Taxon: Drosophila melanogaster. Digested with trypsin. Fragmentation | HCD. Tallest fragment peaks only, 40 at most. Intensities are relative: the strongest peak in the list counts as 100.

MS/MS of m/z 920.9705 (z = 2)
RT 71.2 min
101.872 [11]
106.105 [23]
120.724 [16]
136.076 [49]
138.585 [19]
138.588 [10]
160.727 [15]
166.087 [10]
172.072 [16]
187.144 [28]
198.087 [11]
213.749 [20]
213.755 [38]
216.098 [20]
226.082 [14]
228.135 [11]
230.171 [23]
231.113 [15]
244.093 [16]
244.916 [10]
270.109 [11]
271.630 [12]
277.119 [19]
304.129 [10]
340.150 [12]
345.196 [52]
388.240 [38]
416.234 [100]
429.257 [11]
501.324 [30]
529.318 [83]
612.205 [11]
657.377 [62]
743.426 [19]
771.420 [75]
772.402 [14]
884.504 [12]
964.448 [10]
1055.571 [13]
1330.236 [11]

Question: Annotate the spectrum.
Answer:
166.087  y(1)
345.196  b(1)
416.234  b(2)
529.318  b(3)
657.377  b(4)
771.420  b(5)
884.504  b(6)
1055.571  b(8)
277.119  y(2)-H2O
388.240  a(2)
501.324  a(3)
743.426  a(5)
172.072  int NG
216.098  int NE-CO
226.082  int NE-H2O
228.135  int NL
244.093  int NE
136.076  Y immonium
230.171  whole tag

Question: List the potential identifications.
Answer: {"[TMT6plex]-DAIQNLNGYTLNEF": "99%"}

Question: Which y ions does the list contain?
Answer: y1.

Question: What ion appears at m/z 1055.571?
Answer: At m/z 1055.571 the ion is b(8), which denotes the first 8 residues (DAIQNLNG), charge 1+.